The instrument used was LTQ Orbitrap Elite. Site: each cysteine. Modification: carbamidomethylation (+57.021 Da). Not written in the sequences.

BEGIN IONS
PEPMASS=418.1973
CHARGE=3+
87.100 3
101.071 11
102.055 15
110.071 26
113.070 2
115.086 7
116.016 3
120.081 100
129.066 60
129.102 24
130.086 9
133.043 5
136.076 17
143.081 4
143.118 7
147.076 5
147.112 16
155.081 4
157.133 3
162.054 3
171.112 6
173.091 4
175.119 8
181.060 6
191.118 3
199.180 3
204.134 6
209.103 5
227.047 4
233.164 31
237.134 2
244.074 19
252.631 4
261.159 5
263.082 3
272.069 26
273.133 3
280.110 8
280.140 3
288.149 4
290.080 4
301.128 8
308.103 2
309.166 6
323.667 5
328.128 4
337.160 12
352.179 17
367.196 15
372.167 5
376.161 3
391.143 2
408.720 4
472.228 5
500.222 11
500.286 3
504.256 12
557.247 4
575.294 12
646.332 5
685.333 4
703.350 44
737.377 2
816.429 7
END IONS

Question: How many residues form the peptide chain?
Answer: It has 11 residues.

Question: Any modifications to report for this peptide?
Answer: No, there is none to report.

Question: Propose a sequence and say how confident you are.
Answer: ECFLGAAHYGK [0.99]

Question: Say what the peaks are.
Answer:
101.07  int GA-CO
102.06  a1
110.07  immonium H
115.09  int AA-CO
120.08  immonium F
129.07  int GA
129.10  y1-H2O
130.09  y1-NH3
133.04  immonium C(cam)
136.08  immonium Y
143.08  int AA
143.12  int LG-CO
147.11  y1
171.11  int LG
204.13  y2
209.10  int AH
233.16  int FL-CO
252.63  y4++
261.16  int FL
272.07  b2-H2O
273.13  int HY-CO
280.11  int CF-CO
280.14  int AAH
288.15  y5++
290.08  b2
301.13  int HY
308.10  int CF
323.67  y6++
337.16  int GAAH
352.18  y7++
367.20  y3
372.17  int AHY
408.72  y8++
504.26  y4
575.29  y5
646.33  y6
703.35  y7
816.43  y8

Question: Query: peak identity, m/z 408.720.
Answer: What appears at m/z 408.720 is y8++, namely the last 8 residues (LGAAHYGK), charge 2+.

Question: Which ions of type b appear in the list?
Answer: b2.

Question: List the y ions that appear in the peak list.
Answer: y1, y2, y3, y4, y5, y6, y7 and y8.

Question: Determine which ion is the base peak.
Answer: That peak, m/z 120.081, is immonium F: the immonium ion of phenylalanine.